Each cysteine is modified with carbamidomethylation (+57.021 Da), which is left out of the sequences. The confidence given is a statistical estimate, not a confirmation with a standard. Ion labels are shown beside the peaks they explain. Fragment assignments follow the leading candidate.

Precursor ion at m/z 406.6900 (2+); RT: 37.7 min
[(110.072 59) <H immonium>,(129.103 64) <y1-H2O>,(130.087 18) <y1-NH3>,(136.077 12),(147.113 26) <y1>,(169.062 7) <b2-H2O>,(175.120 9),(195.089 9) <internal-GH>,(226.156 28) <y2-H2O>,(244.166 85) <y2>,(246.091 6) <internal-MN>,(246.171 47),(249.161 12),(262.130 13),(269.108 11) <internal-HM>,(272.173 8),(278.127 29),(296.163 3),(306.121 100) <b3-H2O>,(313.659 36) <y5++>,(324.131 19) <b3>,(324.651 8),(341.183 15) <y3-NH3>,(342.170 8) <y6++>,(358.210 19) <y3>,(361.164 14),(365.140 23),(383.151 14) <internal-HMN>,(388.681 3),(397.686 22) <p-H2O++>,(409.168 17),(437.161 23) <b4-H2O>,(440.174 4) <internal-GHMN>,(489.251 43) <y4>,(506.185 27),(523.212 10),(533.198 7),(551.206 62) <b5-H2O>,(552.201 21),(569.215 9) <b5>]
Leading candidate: EGHMNPK
Est. probability: 99%
Modified residues: none
Molecular formula: C33H53N11O11S
Error: +1.0 ppm
Explained intensity: 72%
Source protein: PWWP domain-containing DNA repair factor 3A (PWWP3A, Q2TAK8)
Neutral mass: 811.365 Da
Order taken from the database: none

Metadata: Sample species: Homo sapiens. Ions fragmented via HCD.